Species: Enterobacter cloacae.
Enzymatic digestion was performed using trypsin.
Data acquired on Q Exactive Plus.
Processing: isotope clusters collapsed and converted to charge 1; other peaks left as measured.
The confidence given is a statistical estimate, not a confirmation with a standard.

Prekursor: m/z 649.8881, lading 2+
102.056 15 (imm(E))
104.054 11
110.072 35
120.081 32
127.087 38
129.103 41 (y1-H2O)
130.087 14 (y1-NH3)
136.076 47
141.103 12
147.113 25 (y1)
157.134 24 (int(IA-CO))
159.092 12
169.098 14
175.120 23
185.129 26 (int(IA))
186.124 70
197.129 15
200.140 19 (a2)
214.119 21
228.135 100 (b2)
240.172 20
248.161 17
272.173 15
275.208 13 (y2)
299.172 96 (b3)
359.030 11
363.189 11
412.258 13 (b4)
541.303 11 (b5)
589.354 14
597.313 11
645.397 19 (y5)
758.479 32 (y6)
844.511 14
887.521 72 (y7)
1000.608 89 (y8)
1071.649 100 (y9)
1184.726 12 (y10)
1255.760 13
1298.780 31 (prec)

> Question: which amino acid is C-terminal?
K, that is, lysine.

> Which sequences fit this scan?
(carb)-AIALELEQLKK
Estimated confidence: 0.85

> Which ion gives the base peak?
m/z 228.135 = b2; the first 2 residues (AI), charge 1+.